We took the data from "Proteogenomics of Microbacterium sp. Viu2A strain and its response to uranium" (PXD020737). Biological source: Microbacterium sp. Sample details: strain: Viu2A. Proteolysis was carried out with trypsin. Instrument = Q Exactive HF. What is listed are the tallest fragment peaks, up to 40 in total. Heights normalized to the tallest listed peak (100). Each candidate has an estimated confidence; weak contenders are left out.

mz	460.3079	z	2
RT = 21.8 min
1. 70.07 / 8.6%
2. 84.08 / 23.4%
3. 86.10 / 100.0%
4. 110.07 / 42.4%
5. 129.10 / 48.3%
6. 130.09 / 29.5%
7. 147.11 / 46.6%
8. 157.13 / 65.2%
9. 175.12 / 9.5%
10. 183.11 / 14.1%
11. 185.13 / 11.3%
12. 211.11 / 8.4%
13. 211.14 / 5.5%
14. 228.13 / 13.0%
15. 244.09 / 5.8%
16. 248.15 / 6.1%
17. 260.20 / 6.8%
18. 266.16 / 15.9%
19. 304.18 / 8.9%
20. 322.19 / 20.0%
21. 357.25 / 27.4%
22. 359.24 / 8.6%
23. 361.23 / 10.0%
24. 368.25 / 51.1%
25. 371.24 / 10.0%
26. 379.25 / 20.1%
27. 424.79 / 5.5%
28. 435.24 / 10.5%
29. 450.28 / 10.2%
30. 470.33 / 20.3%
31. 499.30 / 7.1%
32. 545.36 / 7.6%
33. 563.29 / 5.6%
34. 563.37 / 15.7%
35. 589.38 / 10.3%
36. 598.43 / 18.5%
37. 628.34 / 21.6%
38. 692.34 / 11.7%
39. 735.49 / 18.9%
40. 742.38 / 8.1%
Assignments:
y1 +K 147.11
y2 +L 260.20
y3 +P 357.25
y4 +L 470.33
y5 +K 598.43
y6 +H 735.49
y6++ 368.25
y7++ +I 424.79
b2 +AI 185.13
b3 +H 322.19
b4 +K 450.28
y1-H2O 129.10
y1-NH3 130.09
b3-H2O 304.18
b5-H2O 545.36
a2 157.13
int. LP 211.14
int. HK 266.16
int. IHK 379.25
immonium P 70.07
immonium K-NH3 84.08
immonium L/I 86.10
immonium H 110.07
Candidate: AIHKLPLK
Confidence in the match: 0.99
Chemical formula: C44H78N12O9
Theoretical neutral mass: 918.6015 Da
Precursor mass error: -0.2 ppm
Intensity explained: 78%
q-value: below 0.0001